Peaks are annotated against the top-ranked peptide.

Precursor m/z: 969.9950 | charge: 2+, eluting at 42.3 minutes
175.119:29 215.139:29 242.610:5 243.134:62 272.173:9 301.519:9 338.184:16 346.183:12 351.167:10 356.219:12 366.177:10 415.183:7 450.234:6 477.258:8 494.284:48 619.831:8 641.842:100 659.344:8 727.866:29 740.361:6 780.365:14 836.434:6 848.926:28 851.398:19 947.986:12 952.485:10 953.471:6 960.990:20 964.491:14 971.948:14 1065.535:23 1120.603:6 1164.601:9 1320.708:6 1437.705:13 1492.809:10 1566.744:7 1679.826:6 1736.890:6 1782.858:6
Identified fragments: y1+ +R (175.119), y2+ +Y (338.184), y3+ +R (494.284), y11++ (641.842), y13++ +GD (727.866), y15++ +IE (848.926), b2+ +IE (243.134), b3+ +I (356.219), y3-NH3+ (477.258), y6-NH3+ (780.365), y7-NH3+ (851.398), y8-NH3+ (964.491), y9-NH3+ (1065.535), y10-NH3+ (1164.601), y13-NH3+ (1437.705), y14-NH3+ (1566.744), y15-NH3+ (1679.826), a2+ (215.139), p-H2O++ (960.990), IEGD internal (415.183)
Shortlist: {"IEIEGDTVTLASTDRYR": "fairly high, 90%"}
Mods: none
Formula: C82H135N23O31
Monoisotopic mass: 1937.9694 Da
Precursor error: +3.1 ppm
Cleavages seen: 7 of 16
From protein: Beta sliding clamp (dnaN, A0ABY6IBE1)
Position in protein: 157-173
Taxon: Streptomyces peucetius
Precursor neutral mass: 1937.975 Da
Order not fixed by the main ion series: I1-E2, G5-D6, T7-D14

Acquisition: Organism(s): Streptomyces peucetius subsp. caesius. The digest was prepared with trypsin. Mass spectrometer: Q Exactive HF. Fragmentation method: HCD.